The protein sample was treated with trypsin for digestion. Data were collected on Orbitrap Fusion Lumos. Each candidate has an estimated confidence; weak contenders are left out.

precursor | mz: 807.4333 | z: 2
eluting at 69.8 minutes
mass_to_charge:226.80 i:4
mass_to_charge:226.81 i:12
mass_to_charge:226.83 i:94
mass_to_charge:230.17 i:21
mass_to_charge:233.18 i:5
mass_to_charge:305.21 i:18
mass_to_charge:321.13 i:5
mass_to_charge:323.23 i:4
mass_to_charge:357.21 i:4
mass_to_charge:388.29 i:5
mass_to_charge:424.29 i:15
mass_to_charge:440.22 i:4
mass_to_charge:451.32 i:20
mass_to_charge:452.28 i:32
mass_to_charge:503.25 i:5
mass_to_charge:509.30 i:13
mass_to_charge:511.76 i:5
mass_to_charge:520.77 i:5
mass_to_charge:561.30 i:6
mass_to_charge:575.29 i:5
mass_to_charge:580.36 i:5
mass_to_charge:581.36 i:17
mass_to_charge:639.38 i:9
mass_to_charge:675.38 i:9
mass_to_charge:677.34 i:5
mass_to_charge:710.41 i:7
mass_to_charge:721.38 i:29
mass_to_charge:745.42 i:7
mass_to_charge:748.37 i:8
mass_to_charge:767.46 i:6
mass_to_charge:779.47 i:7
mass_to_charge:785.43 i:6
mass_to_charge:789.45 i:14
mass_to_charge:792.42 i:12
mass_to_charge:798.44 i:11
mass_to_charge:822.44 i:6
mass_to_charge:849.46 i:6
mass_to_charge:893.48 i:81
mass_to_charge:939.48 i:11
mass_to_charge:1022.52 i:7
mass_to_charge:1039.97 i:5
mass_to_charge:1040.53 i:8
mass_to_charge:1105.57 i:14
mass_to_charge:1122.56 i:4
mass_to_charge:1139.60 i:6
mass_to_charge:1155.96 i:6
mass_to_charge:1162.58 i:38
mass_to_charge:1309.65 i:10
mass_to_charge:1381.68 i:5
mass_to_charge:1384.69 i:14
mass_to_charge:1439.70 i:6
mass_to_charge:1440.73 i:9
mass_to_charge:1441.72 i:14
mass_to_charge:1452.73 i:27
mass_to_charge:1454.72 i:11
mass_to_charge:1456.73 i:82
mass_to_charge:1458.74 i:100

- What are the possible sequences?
  * (+304.21)-FGPDAFTVQATR	99%

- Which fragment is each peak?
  [(675.38, "y6+"), (822.44, "y7+"), (893.48, "y8+"), (1105.57, "y10+"), (1162.58, "y11+"), (452.28, "b1+"), (509.30, "b2+"), (721.38, "b4+"), (792.42, "b5+"), (939.48, "b6+"), (1040.53, "b7+"), (1139.60, "b8+"), (1022.52, "b7-H2O+"), (424.29, "a1+"), (305.21, "cleaved tag")]

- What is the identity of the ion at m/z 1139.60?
  m/z 1139.60, ion b8+, the first 8 residues (FGPDAFTV), charge 1+.

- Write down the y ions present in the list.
  y6, y7, y8, y10 and y11.